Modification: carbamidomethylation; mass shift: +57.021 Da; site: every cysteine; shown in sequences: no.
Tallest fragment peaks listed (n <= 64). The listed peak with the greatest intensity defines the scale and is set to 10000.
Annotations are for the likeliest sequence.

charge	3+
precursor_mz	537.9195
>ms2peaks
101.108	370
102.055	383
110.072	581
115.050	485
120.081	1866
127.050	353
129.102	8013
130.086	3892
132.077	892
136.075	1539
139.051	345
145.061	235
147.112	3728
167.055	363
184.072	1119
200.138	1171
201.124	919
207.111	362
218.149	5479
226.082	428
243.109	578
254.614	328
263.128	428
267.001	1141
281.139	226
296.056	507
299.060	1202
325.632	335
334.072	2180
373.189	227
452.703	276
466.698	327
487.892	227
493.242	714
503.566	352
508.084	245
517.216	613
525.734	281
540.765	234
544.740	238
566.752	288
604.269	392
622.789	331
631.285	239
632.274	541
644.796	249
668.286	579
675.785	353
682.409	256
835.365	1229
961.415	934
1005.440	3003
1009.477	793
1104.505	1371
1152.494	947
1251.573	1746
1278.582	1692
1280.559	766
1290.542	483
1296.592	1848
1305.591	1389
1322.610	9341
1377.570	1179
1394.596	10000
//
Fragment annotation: nothing assigned
Best candidate: no confident match
Precursor neutral mass: 1610.737 Da

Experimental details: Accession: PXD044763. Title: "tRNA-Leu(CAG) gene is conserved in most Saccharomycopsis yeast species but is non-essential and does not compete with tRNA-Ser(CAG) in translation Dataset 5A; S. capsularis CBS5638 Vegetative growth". Source species: Saccharomycopsis capsularis. Protein cleavage by trypsin. Data acquired on Q Exactive. Where isotope peaks gave a fragment's charge, it was converted to its singly charged m/z.